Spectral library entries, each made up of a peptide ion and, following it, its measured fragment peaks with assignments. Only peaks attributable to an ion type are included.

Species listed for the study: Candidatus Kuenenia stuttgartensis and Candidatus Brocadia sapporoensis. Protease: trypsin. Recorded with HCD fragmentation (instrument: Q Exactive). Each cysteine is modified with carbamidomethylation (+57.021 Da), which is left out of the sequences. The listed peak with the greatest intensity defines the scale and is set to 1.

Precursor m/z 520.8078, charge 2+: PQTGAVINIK
129.102   1.00 [y1-18]
130.086   0.49 [y1-17]
147.112   0.67 [y1]
198.123   0.50 [a2]
209.091   0.13 [b2-17]
226.118   0.94 [b2]
228.134   0.46 [int GAV]
230.113   0.37 [int TGA]
260.196   0.21 [y2]
327.165   0.16 [b3]
327.202   0.10 [int VIN]
329.181   0.37 [int TGAV]
341.217   0.09 [int INI]
357.212   0.23 [y3-17]
374.239   0.56 [y3]
455.224   0.13 [b5]
487.323   0.37 [y4]
536.282   0.11 [b6-18]
554.291   0.20 [b6]
586.391   0.20 [y5]
714.450   0.23 [y7]
815.496   0.48 [y8]
How sure: 99%

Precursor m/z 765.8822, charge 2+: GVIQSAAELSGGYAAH
110.072   0.70 [imm H]
129.103   1.00 [a2]
136.076   0.59 [imm Y]
156.078   0.47 [y1]
157.098   0.17 [b2]
159.077   0.08 [int SA]
173.130   0.07 [int LS-28]
198.088   0.07 [int QS-18]
201.124   0.10 [int LS]
202.083   0.12 [int SGG]
216.099   0.21 [int QS]
227.116   0.26 [y2]
242.151   0.30 [int IQ]
270.184   0.12 [b3]
298.153   0.18 [y3]
315.167   0.09 [int LSGG]
381.214   0.08 [b4-17]
461.214   0.09 [y4]
518.234   0.10 [y5]
575.257   0.15 [y6]
662.293   0.24 [y7]
775.380   0.14 [y8]
904.409   0.11 [y9]
975.456   0.16 [y10]
1046.480   0.10 [y11]
1133.523   0.13 [y12]
How sure: 99%

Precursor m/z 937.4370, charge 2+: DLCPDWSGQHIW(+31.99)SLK
129.103   0.39 [y1-18]
130.087   0.19 [y1-17]
133.044   1.00 [imm C(cam)]
147.113   0.38 [y1]
159.092   0.22 [imm W]
185.093   0.06 [int PD-28]
201.124   0.64 [a2]
213.088   0.19 [int PD]
229.119   0.38 [b2]
251.151   0.07 [int HI]
260.199   0.10 [y2]
274.123   0.07 [int LC]
323.148   0.10 [int GQH]
347.230   0.66 [y3]
371.175   0.05 [int LCP]
373.119   0.16 [int CPD]
389.150   0.20 [b3]
399.168   0.05 [int PDW]
410.181   0.05 [int SGQH]
469.222   0.10 [int HIW(+31.99)]
547.289   0.07 [y4-18]
565.303   0.12 [y4]
637.324   0.08 [y10^2+]
678.379   0.07 [y5]
734.368   0.05 [y12-18^2+]
743.366   0.12 [y12^2+]
815.448   0.14 [y6]
1000.528   0.13 [y8]
1069.544   0.05 [y9-18]
1087.564   0.18 [y9]
1273.640   0.11 [y10]
1467.706   0.09 [y12-18]
1485.715   0.23 [y12]
1527.650   0.07 [b12]
How sure: 90%